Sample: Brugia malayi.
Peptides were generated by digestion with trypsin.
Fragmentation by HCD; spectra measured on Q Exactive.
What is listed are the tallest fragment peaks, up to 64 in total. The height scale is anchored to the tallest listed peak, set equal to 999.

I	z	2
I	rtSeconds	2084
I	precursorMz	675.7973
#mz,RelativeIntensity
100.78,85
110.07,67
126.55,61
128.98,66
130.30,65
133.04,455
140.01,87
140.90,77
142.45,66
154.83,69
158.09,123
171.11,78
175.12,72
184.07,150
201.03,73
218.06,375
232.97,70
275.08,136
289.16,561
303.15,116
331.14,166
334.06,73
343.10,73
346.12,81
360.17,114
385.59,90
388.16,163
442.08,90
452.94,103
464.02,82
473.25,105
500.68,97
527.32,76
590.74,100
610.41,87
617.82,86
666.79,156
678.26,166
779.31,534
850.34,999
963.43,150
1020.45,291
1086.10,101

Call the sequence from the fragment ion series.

The precursor ion at m/z 675.7973 carries charge 2+, so its neutral mass is 1349.580 Da.

y-ion series, C-terminus onward, starting at 19.018 (water plus a proton):
y1 175.12: +156.10 = R
y? 289.16: +114.04 = a mass that would fit N, or G + G
y? 678.26: +389.10 = a gap that this step does not resolve
y? 779.31: +101.05 = T
y? 850.34: +71.03 = A
y? 963.43: +113.09 = L/I
y? 1020.45: +57.02 = G
Whole peptide (MH+) minus the last y ion: 330.14 = a gap that this step does not resolve

b series, read from the N-terminus, starting from a proton (1.007):
b2 171.11: +170.10 = possibly A + V, or G + L/I
b3 331.14: +160.03 = C(+57.02)
b4 388.16: +57.02 = G

Partial sequence: [170.10]C[Carbamidomethyl]GLAT[389.10][114.04]R. Mass does not tell L from I, so L stands for either.

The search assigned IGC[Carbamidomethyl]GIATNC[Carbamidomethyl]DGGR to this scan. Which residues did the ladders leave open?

170.10: IG, 170.106 by calculation
389.10: NC[Carbamidomethyl]D, 389.101 by calculation
114.04: GG, 114.043 by calculation
Peptide mass: 1349.582 Da (calculated).

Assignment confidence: near certain, 99%
Ion assignments: {"175.12": "y1", "289.16": "y3", "678.26": "y6", "779.31": "y7", "850.34": "y8", "963.43": "y9", "1020.45": "y10", "590.74": "y11 2+", "171.11": "b2", "331.14": "b3", "388.16": "b4", "158.09": "y1-NH3", "303.15": "a3", "360.17": "a4", "666.79": "p-H2O 2+", "218.06": "int(GC[Carbamidomethyl])", "275.08": "int(NC[Carbamidomethyl])", "133.04": "Imm-C(cam)"}